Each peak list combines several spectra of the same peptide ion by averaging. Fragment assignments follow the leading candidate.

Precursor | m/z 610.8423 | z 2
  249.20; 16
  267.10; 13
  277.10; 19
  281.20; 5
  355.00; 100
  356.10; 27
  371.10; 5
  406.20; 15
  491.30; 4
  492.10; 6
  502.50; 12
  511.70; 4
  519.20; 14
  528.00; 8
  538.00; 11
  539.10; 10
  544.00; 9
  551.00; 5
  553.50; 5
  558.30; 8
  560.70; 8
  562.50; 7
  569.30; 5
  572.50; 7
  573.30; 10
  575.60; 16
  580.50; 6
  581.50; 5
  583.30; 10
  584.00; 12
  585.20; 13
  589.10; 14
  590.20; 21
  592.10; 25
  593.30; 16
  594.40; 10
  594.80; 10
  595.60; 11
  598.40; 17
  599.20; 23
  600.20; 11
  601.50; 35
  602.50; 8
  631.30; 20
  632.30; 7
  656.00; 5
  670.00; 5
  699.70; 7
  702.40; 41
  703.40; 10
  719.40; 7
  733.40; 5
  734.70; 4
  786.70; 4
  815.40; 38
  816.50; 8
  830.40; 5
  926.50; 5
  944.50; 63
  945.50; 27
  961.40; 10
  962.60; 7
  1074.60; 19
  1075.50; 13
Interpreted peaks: 631.30 [y5], 702.40 [y6], 815.40 [y7], 944.50 [y8], 277.10 [b2], 406.20 [b3], 519.20 [b4], 590.20 [b5], 719.40 [b6], 961.40 [b8], 1074.60 [b9], 926.50 [y8-H2O], 830.40 [b7-H2O], 249.20 [a2], 491.30 [a4], 601.50 [p-H2O 2+], 632.30 [y5 isotope], 703.40 [y6 isotope], 816.50 [y7 isotope], 945.50 [y8 isotope], 962.60 [b8 isotope], 1075.50 [b9 isotope]
Candidate sequences: {"LYELAEELIK": 0.99}
PTMs: none
Theoretical neutral mass: 1219.6700 Da
Backbone bonds with an ion: 7 of 9
Organism: Schizosaccharomyces pombe
Residues the ladder does not order: L1-Y2, E7-L8

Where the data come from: The sample is from Schizosaccharomyces pombe. Ion dissociation was performed by CID. Fragment masses are of low resolution, good to about 0.5 m/z.